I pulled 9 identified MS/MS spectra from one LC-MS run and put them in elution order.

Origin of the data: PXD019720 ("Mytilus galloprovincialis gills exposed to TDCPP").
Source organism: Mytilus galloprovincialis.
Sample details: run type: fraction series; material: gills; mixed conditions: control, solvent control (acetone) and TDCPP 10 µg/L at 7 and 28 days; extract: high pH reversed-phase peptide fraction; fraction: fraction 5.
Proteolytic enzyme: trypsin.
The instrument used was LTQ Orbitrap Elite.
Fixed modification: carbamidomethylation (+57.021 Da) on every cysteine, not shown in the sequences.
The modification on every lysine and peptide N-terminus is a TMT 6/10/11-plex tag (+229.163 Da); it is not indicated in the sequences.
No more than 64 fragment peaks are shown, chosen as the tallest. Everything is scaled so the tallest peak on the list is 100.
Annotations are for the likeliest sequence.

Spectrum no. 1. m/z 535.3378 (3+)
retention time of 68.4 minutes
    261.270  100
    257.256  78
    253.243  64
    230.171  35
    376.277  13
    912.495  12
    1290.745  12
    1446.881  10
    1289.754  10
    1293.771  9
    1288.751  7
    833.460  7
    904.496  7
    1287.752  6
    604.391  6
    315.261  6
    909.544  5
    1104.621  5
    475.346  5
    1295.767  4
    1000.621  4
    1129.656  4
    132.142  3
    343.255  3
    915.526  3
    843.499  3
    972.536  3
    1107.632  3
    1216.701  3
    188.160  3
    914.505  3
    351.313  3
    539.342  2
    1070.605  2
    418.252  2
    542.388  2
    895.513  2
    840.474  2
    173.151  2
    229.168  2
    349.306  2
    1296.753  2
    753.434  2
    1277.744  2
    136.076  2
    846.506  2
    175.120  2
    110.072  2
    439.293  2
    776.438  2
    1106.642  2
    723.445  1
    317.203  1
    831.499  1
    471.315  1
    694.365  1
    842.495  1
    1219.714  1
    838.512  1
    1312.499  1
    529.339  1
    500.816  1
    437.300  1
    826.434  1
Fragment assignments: y1 at 376.28; y2 at 475.35; y3 at 604.39; y5 at 776.44; y6 at 833.46; y7 at 904.50; b1 at 343.26; b6 at 1000.62; b6++ at 500.82; b7 at 1129.66; a1 at 315.26; parent-H2O+++ at 529.34; tag ion at 230.17
Candidates:
1. IKAGGDEVK [90%]

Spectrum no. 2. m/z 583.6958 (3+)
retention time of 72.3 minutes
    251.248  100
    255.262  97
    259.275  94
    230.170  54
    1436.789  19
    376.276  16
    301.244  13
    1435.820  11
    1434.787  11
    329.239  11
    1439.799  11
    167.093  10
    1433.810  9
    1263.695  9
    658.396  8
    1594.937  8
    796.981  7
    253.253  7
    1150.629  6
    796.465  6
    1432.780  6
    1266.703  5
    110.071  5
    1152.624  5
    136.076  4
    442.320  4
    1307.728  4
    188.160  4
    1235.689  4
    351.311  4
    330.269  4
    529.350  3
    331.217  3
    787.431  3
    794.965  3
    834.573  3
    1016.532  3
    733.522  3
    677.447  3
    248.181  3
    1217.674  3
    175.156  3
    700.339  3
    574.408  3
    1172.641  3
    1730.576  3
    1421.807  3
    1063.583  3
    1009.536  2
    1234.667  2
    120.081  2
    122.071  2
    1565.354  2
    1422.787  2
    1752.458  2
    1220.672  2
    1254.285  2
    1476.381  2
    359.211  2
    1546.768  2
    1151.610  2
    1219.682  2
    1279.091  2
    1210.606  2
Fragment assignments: y1 at 376.28; y2 at 733.52; y3 at 834.57; y7 at 1307.73; b1 at 329.24; b2 at 442.32; b3 at 529.35; b4 at 658.40; b5 at 787.43; b7 at 1016.53; a1 at 301.24; tag ion at 230.17
Candidates:
1. VLSEEQTKK [90%]

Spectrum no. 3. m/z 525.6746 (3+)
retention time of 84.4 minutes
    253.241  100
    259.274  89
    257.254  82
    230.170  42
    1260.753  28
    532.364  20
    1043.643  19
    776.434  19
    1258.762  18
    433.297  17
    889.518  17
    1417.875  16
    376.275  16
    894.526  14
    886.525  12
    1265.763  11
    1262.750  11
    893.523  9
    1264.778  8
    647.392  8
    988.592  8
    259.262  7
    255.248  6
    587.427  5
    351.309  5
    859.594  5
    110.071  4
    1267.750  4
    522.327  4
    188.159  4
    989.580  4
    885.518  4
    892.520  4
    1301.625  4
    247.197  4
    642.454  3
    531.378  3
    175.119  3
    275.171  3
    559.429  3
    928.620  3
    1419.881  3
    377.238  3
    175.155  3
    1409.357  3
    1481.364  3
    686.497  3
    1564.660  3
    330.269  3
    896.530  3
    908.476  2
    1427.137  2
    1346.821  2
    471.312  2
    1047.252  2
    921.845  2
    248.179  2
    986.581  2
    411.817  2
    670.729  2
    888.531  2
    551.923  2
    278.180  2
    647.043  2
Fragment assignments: y1 at 376.28; y2 at 433.30; y3 at 532.36; y4 at 647.39; y5 at 776.43; y6 at 889.52; y7 at 988.59; b1 at 587.43; b2 at 686.50; b4 at 928.62; b5 at 1043.64; b5++ at 522.33; a1 at 559.43; tag ion at 230.17
Candidates:
1. KVIEDVGK [99%]

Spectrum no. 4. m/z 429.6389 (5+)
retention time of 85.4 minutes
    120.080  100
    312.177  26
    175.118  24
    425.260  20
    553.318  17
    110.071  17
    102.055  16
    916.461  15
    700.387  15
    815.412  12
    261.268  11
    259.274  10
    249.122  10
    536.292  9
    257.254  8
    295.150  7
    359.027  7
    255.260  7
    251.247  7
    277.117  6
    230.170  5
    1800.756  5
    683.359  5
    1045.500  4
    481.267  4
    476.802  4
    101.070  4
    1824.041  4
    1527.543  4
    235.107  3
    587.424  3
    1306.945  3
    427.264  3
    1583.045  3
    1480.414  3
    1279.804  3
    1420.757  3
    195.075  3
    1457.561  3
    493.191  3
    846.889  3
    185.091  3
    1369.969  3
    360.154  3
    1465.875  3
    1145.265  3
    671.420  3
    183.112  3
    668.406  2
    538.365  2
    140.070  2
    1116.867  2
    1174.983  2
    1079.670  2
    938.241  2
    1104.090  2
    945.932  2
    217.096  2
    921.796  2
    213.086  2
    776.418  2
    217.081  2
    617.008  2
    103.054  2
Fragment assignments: y1 at 175.12; y2 at 312.18; y3 at 425.26; y4 at 553.32; y5 at 700.39; y6 at 815.41; y7 at 916.46; y8 at 1045.50; b1 at 587.42; b3++ at 427.26; b4++ at 476.80; y2-NH3 at 295.15; y4-NH3 at 536.29; y5-NH3 at 683.36; internal-TD at 217.08; internal-FE-CO at 249.12; internal-FE at 277.12; internal-FETD at 493.19; Q immonium at 101.07; E immonium at 102.06; H immonium at 110.07; F immonium at 120.08; tag ion at 230.17
Candidates:
1. KHEVFETDFQIHR [99%]

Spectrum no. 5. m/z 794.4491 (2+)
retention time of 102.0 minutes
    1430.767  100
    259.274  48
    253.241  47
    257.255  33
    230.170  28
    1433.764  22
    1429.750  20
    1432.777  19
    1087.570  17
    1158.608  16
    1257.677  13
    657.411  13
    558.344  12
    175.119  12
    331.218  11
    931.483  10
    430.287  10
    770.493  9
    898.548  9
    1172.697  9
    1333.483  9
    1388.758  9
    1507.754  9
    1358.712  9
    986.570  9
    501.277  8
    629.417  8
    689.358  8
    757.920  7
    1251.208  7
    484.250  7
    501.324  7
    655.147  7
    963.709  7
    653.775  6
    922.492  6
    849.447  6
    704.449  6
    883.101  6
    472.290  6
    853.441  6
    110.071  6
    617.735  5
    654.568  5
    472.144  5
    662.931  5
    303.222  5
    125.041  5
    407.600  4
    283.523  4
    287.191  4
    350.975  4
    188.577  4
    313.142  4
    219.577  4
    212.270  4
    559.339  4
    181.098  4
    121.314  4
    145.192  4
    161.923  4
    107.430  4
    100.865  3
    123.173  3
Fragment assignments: y1 at 175.12; y4 at 501.28; y6 at 689.36; y8 at 931.48; y10 at 1087.57; y11 at 1158.61; y12 at 1257.68; b1 at 331.22; b2 at 430.29; b3 at 501.32; b4 at 558.34; b5 at 657.41; b6 at 770.49; b8 at 986.57; y4-NH3 at 484.25; a1 at 303.22; a5 at 629.42; tag ion at 230.17
Candidates:
1. TVAGVLESTPTQR [99%]

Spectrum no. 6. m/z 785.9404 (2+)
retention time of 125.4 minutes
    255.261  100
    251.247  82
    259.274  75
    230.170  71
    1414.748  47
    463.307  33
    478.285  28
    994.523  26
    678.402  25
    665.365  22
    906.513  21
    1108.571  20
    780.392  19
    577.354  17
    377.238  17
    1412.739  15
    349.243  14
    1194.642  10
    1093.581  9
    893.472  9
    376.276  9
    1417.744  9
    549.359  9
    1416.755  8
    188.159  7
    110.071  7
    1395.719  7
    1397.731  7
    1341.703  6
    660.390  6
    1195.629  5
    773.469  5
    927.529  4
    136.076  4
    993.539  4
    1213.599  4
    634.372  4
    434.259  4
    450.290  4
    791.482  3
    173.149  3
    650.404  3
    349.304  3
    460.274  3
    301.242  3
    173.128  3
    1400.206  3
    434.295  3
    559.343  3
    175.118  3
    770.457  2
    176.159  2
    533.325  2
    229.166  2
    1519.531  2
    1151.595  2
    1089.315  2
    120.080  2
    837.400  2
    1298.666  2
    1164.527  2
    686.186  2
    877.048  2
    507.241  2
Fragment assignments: y1 at 376.28; y2 at 463.31; y4 at 665.37; y5 at 780.39; y6 at 893.47; y7 at 994.52; y9 at 1194.64; b1 at 377.24; b2 at 478.29; b3 at 577.35; b4 at 678.40; b5 at 791.48; b6 at 906.51; b7 at 993.54; b8 at 1108.57; b2-H2O at 460.27; b3-H2O at 559.34; b4-H2O at 660.39; b5-H2O at 773.47; a1 at 349.24; a2 at 450.29; a3 at 549.36; a4 at 650.40; F immonium at 120.08; tag ion at 230.17
Candidates:
1. FTVTIDSDSK [99%]

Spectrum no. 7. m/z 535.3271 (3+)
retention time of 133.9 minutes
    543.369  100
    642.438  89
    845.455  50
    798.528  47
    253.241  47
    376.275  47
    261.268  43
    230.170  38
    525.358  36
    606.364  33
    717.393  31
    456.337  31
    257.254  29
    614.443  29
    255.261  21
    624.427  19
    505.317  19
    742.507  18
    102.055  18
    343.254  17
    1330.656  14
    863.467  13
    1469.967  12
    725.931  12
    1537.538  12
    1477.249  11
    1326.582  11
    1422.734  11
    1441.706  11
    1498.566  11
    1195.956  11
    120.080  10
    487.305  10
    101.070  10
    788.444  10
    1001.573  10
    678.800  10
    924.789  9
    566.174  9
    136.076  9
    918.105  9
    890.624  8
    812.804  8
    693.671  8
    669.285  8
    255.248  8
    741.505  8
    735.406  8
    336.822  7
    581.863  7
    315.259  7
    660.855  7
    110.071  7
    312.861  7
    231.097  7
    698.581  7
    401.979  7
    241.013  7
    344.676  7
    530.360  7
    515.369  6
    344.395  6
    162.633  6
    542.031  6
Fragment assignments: y1 at 376.28; y2 at 505.32; y3 at 606.36; y4 at 735.41; y6 at 863.47; b1 at 343.25; b2 at 456.34; b3 at 543.37; b4 at 642.44; b5 at 741.51; b6 at 798.53; y2-H2O at 487.31; y4-H2O at 717.39; y6-H2O at 845.46; b3-H2O at 525.36; b4-H2O at 624.43; a1 at 315.26; a4 at 614.44; internal-ET at 231.10; E immonium at 102.06; tag ion at 230.17
Candidates:
1. LISVVGAETEK [99%]

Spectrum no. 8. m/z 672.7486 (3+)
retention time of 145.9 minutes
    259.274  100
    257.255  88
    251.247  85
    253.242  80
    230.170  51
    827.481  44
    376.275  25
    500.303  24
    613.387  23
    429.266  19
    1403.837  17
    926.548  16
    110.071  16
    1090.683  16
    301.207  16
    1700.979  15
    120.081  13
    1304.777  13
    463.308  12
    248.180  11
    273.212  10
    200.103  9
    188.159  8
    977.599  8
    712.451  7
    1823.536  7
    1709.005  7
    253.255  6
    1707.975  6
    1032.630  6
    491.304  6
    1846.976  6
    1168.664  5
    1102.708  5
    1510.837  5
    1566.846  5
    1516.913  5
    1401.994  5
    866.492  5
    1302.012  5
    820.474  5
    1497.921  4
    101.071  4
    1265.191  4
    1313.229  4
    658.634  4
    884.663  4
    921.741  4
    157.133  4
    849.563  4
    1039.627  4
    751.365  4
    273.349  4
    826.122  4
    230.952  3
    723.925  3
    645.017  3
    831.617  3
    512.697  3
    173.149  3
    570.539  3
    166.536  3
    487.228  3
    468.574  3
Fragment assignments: y1 at 376.28; y2 at 491.30; y4 at 977.60; y5 at 1090.68; y7 at 1304.78; y8 at 1403.84; y9 at 1516.91; b1 at 301.21; b2 at 429.27; b3 at 500.30; b4 at 613.39; b5 at 712.45; b6 at 827.48; b7 at 926.55; b8 at 1039.63; b9 at 1168.66; a1 at 273.21; Q immonium at 101.07; tag ion at 230.17
Candidates:
1. AQAIVDVIEKDK [99%]

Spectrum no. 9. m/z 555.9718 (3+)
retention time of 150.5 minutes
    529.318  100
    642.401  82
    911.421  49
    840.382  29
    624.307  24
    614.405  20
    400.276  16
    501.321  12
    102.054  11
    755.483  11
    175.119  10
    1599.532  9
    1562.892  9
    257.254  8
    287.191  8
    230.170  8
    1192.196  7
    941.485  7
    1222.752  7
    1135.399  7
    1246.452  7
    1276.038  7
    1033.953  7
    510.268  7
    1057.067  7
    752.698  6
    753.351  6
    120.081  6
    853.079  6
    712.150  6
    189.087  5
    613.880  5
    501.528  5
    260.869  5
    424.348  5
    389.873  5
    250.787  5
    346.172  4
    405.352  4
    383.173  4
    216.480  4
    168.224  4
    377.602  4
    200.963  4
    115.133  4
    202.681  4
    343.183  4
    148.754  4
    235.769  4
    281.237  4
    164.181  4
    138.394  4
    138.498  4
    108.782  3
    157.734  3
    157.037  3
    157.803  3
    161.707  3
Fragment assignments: y1 at 175.12; y4 at 510.27; y5 at 624.31; y6 at 753.35; y7 at 840.38; y8 at 911.42; b1 at 287.19; b2 at 400.28; b3 at 529.32; b4 at 642.40; b5 at 755.48; y3-NH3 at 346.17; a3 at 501.32; a4 at 614.41; internal-TS at 189.09; E immonium at 102.05; F immonium at 120.08; tag ion at 230.17
Candidates:
1. GLELIASENFTSR [99%]